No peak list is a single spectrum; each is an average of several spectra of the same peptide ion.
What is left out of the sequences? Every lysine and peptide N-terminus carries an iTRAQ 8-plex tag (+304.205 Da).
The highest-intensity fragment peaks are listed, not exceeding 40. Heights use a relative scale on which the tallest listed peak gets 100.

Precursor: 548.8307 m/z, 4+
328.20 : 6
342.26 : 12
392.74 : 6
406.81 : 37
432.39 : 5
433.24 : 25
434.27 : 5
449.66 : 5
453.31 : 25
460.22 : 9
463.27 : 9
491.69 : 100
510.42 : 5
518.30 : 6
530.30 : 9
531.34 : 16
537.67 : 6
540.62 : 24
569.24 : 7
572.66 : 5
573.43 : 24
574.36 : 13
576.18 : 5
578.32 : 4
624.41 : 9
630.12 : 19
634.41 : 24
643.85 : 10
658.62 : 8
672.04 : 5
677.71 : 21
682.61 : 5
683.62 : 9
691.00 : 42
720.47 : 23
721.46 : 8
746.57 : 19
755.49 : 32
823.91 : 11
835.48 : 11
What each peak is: [(460.22, "y4"), (573.43, "y5"), (720.47, "y6"), (835.48, "y7"), (634.41, "y8 2+"), (691.00, "y9 2+"), (755.49, "y10 2+"), (823.91, "y11 2+"), (433.24, "b1"), (342.26, "b3 2+"), (406.81, "b4 2+"), (463.27, "b5 2+"), (491.69, "b7 3+"), (746.57, "y10-H2O 2+"), (518.30, "a2"), (434.27, "b1 isotope"), (721.46, "y6 isotope")]
Interpretation: QIHEIKDFLLTAR
Conf.: confident, 99%
Modified residues: only the fixed ones; Chemical formula: C86[13C]14H166N26[15N]2O26; Backbone bonds with an ion: 9 of 12; From protein: Large ribosomal subunit protein eL38z/eL38y (RPL38A, O22860); Position in protein: 4-16; Protein's organism: Arabidopsis thaliana; Order not shown by the fragments: L10-R13

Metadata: The sample was taken from Arabidopsis thaliana. Tandem mass spectra were obtained by CID. Fragment masses are of low resolution, good to about 0.5 m/z.